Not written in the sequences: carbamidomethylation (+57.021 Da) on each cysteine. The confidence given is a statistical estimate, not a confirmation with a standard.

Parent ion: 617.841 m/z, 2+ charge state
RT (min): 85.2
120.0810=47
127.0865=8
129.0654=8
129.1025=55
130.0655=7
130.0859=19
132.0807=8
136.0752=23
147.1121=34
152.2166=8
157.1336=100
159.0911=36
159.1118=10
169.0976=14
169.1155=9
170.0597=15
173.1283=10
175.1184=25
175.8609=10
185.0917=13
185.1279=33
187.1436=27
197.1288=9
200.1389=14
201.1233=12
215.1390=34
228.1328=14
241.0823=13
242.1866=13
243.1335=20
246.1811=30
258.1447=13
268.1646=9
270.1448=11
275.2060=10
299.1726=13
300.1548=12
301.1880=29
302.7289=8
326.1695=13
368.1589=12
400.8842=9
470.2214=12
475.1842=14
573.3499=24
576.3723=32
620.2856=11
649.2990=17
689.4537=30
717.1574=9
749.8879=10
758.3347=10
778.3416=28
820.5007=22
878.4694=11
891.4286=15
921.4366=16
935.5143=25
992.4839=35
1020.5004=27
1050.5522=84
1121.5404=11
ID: ALDDMISTLKK - 99%
Calculated monoisotopic mass: 1233.6639 Da
Intensity explained: 37%
Source protein: T-complex protein 1 subunit gamma (CCT3, P49368)
Peak assignments:
120.0810=47 [?]
127.0865=8 [?]
129.0654=8 [?]
129.1025=55 [y1-H2O]
130.0655=7 [?]
130.0859=19 [y1-NH3]
132.0807=8 [?]
136.0752=23 [?]
147.1121=34 [y1]
152.2166=8 [?]
157.1336=100 [a2]
159.0911=36 [?]
159.1118=10 [?]
169.0976=14 [?]
169.1155=9 [?]
170.0597=15 [?]
173.1283=10 [?]
175.1184=25 [?]
175.8609=10 [?]
185.0917=13 [?]
185.1279=33 [b2]
187.1436=27 [?]
197.1288=9 [?]
200.1389=14 [?]
201.1233=12 [?]
215.1390=34 [?]
228.1328=14 [?]
241.0823=13 [?]
242.1866=13 [?]
243.1335=20 [?]
246.1811=30 [?]
258.1447=13 [?]
268.1646=9 [?]
270.1448=11 [?]
275.2060=10 [y2]
299.1726=13 [?]
300.1548=12 [b3]
301.1880=29 [?]
302.7289=8 [?]
326.1695=13 [?]
368.1589=12 [?]
400.8842=9 [?]
470.2214=12 [?]
475.1842=14 [internal LDDM]
573.3499=24 [?]
576.3723=32 [y5]
620.2856=11 [?]
649.2990=17 [?]
689.4537=30 [y6]
717.1574=9 [?]
749.8879=10 [?]
758.3347=10 [?]
778.3416=28 [?]
820.5007=22 [y7]
878.4694=11 [?]
891.4286=15 [?]
921.4366=16 [?]
935.5143=25 [y8]
992.4839=35 [?]
1020.5004=27 [?]
1050.5522=84 [y9]
1121.5404=11 [?]

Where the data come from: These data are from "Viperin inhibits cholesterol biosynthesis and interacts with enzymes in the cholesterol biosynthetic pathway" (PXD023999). Sample organism: Homo sapiens. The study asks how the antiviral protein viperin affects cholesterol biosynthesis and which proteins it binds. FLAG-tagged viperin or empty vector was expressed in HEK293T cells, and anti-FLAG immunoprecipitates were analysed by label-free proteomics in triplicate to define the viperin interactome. Conditions of this sample: strain: HEK293T; material: cells; genotype: 3x-FLAG-viperin overexpression; treatment: anti-FLAG pull-down; extract: anti-FLAG immunoprecipitation. enzyme=trypsin. Data were collected with HCD fragmentation on Orbitrap Fusion.